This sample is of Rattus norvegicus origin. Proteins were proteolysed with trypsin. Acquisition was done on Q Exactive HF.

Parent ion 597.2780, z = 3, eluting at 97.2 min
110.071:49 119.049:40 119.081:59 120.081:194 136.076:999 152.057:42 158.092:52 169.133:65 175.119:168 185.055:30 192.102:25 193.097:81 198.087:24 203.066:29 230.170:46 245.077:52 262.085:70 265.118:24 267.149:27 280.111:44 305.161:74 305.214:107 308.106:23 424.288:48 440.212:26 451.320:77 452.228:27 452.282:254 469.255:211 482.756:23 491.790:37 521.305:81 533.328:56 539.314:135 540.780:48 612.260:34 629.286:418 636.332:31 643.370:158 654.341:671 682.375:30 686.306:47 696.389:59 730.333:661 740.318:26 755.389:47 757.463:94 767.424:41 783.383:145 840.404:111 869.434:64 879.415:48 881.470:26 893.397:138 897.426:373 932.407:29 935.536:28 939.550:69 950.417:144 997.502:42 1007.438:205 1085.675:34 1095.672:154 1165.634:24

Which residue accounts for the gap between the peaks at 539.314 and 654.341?
Between the peaks lies a gap of 115.027, matching aspartate (D), for which the residue mass is 115.027.

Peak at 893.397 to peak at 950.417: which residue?
The gap is 57.020, which matches glycine (G), residue mass 57.021.

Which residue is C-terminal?
R (arginine).

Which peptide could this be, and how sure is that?
#1 [TMTpro]-FSDEGGYTC[Carbamidomethyl]FFR [99%]

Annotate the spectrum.
| m/z | ion |
|---|---|
| 175.119 | y1 |
| 469.255 | y3 |
| 629.286 | y4 |
| 730.333 | y5 |
| 893.397 | y6 |
| 950.417 | y7 |
| 1007.438 | y8 |
| 452.282 | b1 |
| 539.314 | b2 |
| 654.341 | b3 |
| 783.383 | b4 |
| 840.404 | b5 |
| 897.426 | b6 |
| 158.092 | y1-17 |
| 305.161 | y2-17 |
| 452.228 | y3-17 |
| 612.260 | y4-17 |
| 932.407 | y7-18 |
| 521.305 | b2-18 |
| 636.332 | b3-18 |
| 879.415 | b6-18 |
| 424.288 | a1 |
| 755.389 | a4 |
| 869.434 | a6 |
| 185.055 | SD-18 internal |
| 203.066 | SD internal |
| 245.077 | DE internal |
| 262.085 | TC[Carbamidomethyl] internal |
| 265.118 | YT internal |
| 280.111 | C[Carbamidomethyl]F-28 internal |
| 308.106 | C[Carbamidomethyl]F internal |
| 120.081 | immonium F |
| 136.076 | immonium Y |
| 305.214 | intact tag |

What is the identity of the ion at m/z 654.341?
The ion at m/z 654.341 is b3, corresponding to the first 3 residues (FSD), charge 1+.